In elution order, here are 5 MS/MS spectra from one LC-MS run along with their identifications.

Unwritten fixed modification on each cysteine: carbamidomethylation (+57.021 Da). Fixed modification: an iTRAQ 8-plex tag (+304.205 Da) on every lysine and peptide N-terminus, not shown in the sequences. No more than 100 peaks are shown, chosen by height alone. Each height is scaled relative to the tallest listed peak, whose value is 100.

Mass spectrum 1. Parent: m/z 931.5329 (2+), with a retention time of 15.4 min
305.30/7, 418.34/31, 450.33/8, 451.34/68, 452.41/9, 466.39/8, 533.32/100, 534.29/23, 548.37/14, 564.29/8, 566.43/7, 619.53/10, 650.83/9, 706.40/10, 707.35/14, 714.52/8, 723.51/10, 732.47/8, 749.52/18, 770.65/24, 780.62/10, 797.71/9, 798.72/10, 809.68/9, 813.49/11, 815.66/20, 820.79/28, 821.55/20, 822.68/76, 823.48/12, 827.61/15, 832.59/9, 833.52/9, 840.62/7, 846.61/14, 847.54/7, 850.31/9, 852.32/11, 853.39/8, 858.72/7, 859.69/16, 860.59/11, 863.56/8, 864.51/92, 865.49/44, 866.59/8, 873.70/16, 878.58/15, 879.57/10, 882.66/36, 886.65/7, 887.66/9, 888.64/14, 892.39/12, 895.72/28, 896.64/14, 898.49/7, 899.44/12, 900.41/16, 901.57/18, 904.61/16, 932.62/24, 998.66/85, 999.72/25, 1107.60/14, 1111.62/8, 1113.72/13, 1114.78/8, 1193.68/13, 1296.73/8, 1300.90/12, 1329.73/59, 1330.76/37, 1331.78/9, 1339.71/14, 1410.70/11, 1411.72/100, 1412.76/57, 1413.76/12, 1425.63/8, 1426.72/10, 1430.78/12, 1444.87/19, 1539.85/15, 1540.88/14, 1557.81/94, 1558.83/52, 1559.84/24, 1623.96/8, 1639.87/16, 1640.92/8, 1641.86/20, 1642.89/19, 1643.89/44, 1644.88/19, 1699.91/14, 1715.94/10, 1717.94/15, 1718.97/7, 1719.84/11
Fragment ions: 451.34 y1 +K, 566.43 y2 +D, 998.66 y3 +K, 1113.72 y4 +D, 1329.73 y6 +SE, 1444.87 y7 +D, 418.34 b1 +L, 533.32 b2 +D, 749.52 b4 +SE, 864.51 b5 +D, 1296.73 b6 +K, 1411.72 b7 +D, 548.37 y2-H2O or y4-H2O²⁺, 452.41 y1 13C, 534.29 b2 13C, 865.49 b5 13C, 999.72 y3 13C, 1114.78 y4 13C, 1330.76 y6 13C, 1412.76 b7 13C
Top hit: LDSEDKDK - 98%

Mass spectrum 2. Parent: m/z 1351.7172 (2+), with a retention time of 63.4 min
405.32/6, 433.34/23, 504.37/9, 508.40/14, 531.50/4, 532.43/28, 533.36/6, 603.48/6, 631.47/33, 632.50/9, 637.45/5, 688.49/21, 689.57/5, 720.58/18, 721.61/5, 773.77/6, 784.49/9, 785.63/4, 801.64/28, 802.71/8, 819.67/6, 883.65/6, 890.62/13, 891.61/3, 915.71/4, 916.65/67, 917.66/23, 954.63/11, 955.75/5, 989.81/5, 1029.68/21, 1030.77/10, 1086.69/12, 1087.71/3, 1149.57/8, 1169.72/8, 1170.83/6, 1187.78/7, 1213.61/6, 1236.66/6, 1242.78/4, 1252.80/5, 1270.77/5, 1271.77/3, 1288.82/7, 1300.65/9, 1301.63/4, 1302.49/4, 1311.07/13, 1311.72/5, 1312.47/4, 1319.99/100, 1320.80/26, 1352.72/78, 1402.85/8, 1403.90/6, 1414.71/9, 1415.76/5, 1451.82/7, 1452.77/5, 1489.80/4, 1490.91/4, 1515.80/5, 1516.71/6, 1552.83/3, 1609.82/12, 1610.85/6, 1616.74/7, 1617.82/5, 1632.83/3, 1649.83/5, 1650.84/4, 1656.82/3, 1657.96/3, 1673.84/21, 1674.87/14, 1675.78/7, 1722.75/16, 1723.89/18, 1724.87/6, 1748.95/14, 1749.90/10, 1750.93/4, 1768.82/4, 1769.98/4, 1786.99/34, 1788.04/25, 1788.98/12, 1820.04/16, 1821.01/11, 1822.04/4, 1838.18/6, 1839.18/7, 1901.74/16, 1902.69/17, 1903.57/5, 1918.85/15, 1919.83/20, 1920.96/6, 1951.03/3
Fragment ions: 508.40 y2 +GK, 637.45 y3 +E, 784.49 y4 +M[+15.9949], 883.65 y5 +V, 954.63 y6 +A, 1213.61 y8 +CV, 1300.65 y9 +S, 1414.71 y10 +N, 1515.80 y11 +T, 1673.84 y13 +GT, 1786.99 y14 +L, 433.34 b2 +GA, 532.43 b3 +V, 631.47 b4 +V, 688.49 b5 +G, 801.64 b6 +I, 916.65 b7 +D, 1029.68 b8 +L, 1086.69 b9 +G, 1187.78 b10 +T, 1288.82 b11 +T, 1402.85 b12 +N, 1489.80 b13 +S, 1649.83 b14 +C, 1748.95 b15 +V, 1820.04 b16 +A, 1656.82 y13-NH3, 1169.72 b10-H2O, 1270.77 b11-H2O, 1632.83 b14-NH3, 405.32 a2, 504.37 a3, 603.48 a4, 533.36 b3 13C, 632.50 b4 13C, 689.57 b5 13C, 785.63 y4 13C, 802.71 b6 13C, 917.66 b7 13C, 955.75 y6 13C, 1030.77 b8 13C, 1087.71 b9 13C, 1170.83 b10-H2O 13C, 1271.77 b11-H2O 13C, 1301.63 y9 13C, 1403.90 b12 13C, 1415.76 y10 13C, 1516.71 y11 13C, 1650.84 b14 13C, 1657.96 y13-NH3 13C, 1674.87 y13 13C, 1749.90 b15 13C, 1788.04 y14 13C, 1821.01 b16 13C
Top hit: GAVVGIDLGTTNSCVAVM[+15.9949]EGK - 99%

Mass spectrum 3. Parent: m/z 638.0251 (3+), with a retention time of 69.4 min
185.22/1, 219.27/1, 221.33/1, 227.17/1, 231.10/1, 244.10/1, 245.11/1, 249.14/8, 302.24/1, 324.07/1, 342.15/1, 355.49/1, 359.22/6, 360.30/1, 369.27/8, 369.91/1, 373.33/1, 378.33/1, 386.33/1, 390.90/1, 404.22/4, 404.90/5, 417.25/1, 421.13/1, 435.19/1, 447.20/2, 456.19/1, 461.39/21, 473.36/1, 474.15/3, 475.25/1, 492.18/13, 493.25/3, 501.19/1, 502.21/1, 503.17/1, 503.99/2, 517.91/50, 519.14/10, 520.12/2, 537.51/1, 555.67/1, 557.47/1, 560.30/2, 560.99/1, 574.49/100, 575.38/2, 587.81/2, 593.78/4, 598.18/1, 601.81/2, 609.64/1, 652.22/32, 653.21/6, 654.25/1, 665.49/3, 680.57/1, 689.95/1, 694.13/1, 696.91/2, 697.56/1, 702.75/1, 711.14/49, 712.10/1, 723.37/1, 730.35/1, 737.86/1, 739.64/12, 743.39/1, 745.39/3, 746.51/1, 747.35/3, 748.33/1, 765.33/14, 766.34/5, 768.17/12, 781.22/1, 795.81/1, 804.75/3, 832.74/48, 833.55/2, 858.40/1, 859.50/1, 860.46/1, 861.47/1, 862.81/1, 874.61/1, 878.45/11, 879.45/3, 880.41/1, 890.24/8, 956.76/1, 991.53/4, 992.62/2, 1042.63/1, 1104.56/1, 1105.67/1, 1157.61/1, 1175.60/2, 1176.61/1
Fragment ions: 249.14 y2 +DD, 492.18 y5 +GGE, 652.22 y6 +C, 765.33 y7 +L, 878.45 y8 +L, 991.53 y9 +L, 369.27 b1²⁺ +K, 404.90 b2²⁺ +A, 461.39 b3²⁺ +L, 517.91 b4²⁺ +L, 574.49 b5²⁺ +L, 711.14 b7²⁺ +LC, 739.64 b8²⁺ +G, 768.17 b9²⁺ +G, 832.74 b10²⁺ +E, 890.24 b11²⁺ +D, 474.15 y5-H2O, 747.35 y7-H2O, 475.25 y5-H2O 13C, 493.25 y5 13C, 653.21 y6 13C, 748.33 y7-H2O 13C, 766.34 y7 13C, 879.45 y8 13C, 992.62 y9 13C
Top hit: KALLLLCGGEDD - 99%

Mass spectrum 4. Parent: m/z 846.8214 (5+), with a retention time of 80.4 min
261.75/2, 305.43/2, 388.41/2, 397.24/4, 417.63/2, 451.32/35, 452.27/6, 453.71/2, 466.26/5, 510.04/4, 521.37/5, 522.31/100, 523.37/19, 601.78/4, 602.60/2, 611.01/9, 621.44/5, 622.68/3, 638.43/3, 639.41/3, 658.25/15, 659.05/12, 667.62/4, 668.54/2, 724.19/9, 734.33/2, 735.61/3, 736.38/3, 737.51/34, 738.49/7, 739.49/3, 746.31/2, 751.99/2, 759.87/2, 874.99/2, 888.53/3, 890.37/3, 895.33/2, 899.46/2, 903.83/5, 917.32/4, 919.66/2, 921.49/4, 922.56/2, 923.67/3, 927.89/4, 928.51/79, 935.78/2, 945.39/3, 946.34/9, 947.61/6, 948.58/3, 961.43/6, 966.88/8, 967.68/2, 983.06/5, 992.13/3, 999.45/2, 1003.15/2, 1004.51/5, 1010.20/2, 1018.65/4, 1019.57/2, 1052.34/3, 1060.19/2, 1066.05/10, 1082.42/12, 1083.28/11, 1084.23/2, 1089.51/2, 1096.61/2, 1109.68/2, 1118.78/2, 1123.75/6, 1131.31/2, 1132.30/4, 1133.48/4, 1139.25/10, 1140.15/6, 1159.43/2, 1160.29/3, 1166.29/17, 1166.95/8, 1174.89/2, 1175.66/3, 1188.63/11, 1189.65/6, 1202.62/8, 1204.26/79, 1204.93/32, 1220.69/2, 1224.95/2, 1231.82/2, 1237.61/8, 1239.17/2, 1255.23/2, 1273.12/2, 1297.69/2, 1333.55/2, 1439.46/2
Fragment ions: 451.32 y1 +K, 522.31 y2 +A, 621.44 y3 +V, 735.61 y4 +N, 638.43 b3 +M[+15.9949]GE, 737.51 b4 +V, 947.61 b6 +PL, 1133.48 b8 +AD, 1220.69 b9 +S, 611.01 b9²⁺, 724.19 b11²⁺ +IL, 946.34 b15²⁺, 1166.29 b29³⁺, 1204.26 b30³⁺ +N, 1188.63 y9-H2O, 1202.62 b9-H2O, 523.37 y2 13C, 738.49 b4 13C, 948.58 b6 13C
Top hit: M[+15.9949]GEVPLADSILCDGLTDAFHNYHM[+15.9949]GITAENVAK - 99%

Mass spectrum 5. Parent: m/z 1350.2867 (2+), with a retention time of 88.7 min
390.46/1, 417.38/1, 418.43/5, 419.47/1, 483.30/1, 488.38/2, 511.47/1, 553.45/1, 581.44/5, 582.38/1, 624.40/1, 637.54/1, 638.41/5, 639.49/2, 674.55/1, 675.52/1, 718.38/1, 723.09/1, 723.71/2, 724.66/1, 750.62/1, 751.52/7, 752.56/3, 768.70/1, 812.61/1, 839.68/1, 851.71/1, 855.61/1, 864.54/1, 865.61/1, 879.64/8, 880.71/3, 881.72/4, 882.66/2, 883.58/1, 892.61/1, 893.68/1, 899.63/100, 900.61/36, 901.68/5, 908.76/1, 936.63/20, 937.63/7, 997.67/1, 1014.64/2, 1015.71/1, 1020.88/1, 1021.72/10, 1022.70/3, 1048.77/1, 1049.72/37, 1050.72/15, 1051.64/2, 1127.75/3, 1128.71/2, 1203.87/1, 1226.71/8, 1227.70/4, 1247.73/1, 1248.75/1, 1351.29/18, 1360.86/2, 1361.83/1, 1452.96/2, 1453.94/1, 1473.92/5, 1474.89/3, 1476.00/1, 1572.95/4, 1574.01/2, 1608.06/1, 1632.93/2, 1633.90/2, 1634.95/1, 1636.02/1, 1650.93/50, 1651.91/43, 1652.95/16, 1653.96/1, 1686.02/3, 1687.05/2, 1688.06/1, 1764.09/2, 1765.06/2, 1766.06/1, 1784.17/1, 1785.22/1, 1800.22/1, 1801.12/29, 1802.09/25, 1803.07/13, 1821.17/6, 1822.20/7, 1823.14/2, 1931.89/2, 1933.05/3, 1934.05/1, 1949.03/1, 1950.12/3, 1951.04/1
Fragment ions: 899.63 y8, 1014.64 y9 +D, 1127.75 y10 +L, 1226.71 y11 +V, 1650.93 y15, 1821.17 y17 +GI, 418.43 b1 +L, 581.44 b2 +Y, 638.41 b3 +G, 751.52 b4 +I, 879.64 b5 +Q, 936.63 b6 +G, 1049.72 b7 +I, 1473.92 b11, 1572.95 b12 +V, 1686.02 b13 +L, 1801.12 b14 +D, 1633.90 y15-NH3, 1021.72 a7, 419.47 b1 13C, 582.38 b2 13C, 639.49 b3 13C, 752.56 b4 13C, 880.71 b5 13C, 900.61 y8 13C, 937.63 b6 13C, 1015.71 y9 13C, 1050.72 b7 13C, 1227.70 y11 13C, 1474.89 b11 13C, 1574.01 b12 13C, 1634.95 y15-NH3 13C, 1651.91 y15 13C, 1687.05 b13 13C, 1802.09 b14 13C, 1822.20 y17 13C
Top hit: LYGIQGIPTLIVLDPQGEVITR - 99%

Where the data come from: The sample under study is from Rattus rattus. Sample conditions: material: INS-1E insulinoma cells; strain: INS-1E. Cleavage enzyme: trypsin. How were the spectra acquired? On LTQ Orbitrap Velos, using CID. Expect fragment mass errors of up to 0.5 m/z.